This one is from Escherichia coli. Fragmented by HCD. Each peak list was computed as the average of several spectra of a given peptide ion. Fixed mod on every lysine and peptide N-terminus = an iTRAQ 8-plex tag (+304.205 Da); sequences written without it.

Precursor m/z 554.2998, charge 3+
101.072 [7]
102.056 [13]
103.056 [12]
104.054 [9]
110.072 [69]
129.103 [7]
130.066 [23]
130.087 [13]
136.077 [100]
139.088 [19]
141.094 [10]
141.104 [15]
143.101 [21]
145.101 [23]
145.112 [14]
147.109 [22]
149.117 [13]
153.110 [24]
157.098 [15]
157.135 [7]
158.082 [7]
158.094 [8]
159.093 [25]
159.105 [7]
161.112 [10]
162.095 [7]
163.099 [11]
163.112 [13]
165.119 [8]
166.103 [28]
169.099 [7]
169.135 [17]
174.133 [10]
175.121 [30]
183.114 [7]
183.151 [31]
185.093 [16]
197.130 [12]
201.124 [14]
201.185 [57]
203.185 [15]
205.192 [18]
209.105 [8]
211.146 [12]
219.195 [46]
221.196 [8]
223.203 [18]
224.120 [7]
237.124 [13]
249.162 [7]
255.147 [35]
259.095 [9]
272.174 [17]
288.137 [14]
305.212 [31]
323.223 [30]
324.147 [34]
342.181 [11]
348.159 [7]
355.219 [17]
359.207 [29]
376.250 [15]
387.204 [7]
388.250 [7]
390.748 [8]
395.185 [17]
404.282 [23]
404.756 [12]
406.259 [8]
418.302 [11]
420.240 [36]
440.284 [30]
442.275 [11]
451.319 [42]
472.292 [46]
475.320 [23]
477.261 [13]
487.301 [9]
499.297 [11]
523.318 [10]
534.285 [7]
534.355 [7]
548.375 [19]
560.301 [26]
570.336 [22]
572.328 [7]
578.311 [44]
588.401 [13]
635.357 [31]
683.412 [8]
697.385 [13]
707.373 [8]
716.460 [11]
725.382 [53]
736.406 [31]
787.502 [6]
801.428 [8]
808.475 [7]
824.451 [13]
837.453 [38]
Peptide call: N[+0.9840]GTFVTTYLSPR
Conf.: secure
Modifications: deamidation on N1
Bonds covered: 11 of 11
Protein: Phosphatidylserine decarboxylase proenzyme (psd, P0A8K1)
Location: 130-141
Assignments:
136.08,immonium Y
725.38,b4
472.29,y4
578.31,b3
837.45,y7
420.24,b1
255.15,y2-NH3
635.36,y5
736.41,y6
305.21,intact tag
175.12,y1
359.21,y3
560.30,b3-H2O
272.17,y2
477.26,b2
697.39,a4
824.45,b5
342.18,y3-NH3
158.09,y1-NH3
707.37,b4-H2O